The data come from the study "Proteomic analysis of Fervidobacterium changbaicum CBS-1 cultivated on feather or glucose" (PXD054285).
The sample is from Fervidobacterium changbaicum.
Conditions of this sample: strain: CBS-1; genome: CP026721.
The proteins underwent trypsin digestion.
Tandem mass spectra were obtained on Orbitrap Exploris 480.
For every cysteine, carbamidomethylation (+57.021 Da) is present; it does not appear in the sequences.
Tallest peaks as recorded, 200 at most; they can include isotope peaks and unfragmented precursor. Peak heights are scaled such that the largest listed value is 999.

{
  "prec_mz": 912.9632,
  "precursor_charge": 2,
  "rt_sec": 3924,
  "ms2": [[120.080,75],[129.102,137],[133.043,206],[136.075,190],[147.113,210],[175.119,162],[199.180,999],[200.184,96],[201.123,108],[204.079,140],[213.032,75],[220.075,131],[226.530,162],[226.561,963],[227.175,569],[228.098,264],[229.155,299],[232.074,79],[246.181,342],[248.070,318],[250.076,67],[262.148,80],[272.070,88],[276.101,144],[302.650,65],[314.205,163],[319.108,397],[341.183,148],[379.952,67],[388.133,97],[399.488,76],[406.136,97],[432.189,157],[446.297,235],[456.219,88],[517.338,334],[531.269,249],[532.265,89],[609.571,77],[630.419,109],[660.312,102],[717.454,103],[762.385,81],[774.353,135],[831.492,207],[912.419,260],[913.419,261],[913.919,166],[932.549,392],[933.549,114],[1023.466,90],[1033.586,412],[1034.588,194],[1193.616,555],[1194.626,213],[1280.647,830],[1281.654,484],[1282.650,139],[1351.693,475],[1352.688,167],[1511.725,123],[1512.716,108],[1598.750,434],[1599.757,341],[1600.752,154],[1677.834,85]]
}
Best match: IISCASCTTNSIASIVK 0.99
PTMs: only the fixed ones
Monoisotopic mass: 1823.9121 Da
Intensity explained: 71%
Cleavages seen: 14 of 16
Protein: Glyceraldehyde-3-phosphate dehydrogenase (gap, A0ABX5QUE6)
Position in protein: 144-160
Peptide ends: one end was not made by the enzyme
Identified fragments: 199.180 -> a2, 1280.647 -> y12, 227.175 -> b2, 1193.616 -> y11, 1281.654 -> y12 M+1, 1351.693 -> y13, 1598.750 -> y15, 1033.586 -> y10, 319.108 -> int(SCA), 932.549 -> y9, 246.181 -> y2, 1599.757 -> y15 M+1, 517.338 -> y5, 248.070 -> int(SC), 229.155 -> y2-NH3, 446.297 -> y4, 1194.626 -> y11 M+1, 147.113 -> y1, 831.492 -> y8, 133.043 -> immonium C(cam), 1034.588 -> y10 M+1, 1352.688 -> y13 M+1, 314.205 -> b3, 432.189 -> int(ISCA), 1600.752 -> y15 M+2, 204.079 -> int(CA-CO), 1282.650 -> y12 M+2, 129.102 -> y1-H2O, 220.075 -> int(SC-CO), 1511.725 -> y14, 933.549 -> y9 M+1, 630.419 -> y6, 201.123 -> int(IS), 1512.716 -> y14 M+1, 717.454 -> y7, 406.136 -> int(SCAS), 200.184 -> a2 M+1, 232.074 -> int(CA)